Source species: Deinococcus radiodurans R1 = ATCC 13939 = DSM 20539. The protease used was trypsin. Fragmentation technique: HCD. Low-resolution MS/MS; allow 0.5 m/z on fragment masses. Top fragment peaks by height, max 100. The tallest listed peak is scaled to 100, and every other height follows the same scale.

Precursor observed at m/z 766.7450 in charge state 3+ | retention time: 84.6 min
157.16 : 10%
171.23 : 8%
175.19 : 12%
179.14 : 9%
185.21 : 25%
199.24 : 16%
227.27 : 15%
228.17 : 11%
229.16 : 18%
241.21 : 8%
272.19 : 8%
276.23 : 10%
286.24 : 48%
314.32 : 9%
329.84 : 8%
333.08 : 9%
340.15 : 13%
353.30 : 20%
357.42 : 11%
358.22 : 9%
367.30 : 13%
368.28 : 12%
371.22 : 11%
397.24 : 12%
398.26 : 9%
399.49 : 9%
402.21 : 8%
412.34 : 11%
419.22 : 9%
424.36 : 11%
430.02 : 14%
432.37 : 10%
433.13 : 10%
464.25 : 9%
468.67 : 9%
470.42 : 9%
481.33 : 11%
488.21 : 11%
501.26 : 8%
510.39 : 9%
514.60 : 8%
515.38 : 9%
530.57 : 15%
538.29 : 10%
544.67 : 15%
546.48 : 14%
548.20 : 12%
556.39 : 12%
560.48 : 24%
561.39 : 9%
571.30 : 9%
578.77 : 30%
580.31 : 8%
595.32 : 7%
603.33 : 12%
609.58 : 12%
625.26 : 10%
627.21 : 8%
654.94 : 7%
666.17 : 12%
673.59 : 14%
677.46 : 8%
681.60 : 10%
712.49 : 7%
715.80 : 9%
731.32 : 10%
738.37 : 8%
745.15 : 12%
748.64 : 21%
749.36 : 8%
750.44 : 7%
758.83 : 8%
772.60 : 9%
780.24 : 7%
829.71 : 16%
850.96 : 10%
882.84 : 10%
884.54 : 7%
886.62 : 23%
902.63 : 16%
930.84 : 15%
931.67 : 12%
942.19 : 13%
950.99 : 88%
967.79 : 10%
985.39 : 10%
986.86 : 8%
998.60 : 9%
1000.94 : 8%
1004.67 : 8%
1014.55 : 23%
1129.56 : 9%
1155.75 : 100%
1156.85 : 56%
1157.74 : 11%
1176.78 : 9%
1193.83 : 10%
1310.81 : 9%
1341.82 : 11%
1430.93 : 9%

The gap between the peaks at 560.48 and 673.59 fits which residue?
gap=113.11; residue=leucine or isoleucine (L/I); residue mass=113.08

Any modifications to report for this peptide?
No, none.

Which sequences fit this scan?
GDLLGANGGIFKPQGEALGAVASR
Confidence: 0.99

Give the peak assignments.
175.19 [y1], 286.24 [b3], 432.37 [y4], 560.48 [y6], 561.39 [y6 iso1], 578.77 [y12++], 673.59 [y7], 738.37 [b9-NH3], 772.60 [y15++], 829.71 [y17++], 886.62 [y18++], 950.99 [y20++], 1155.75 [y12], 1156.85 [y12 iso1], 1430.93 [y14]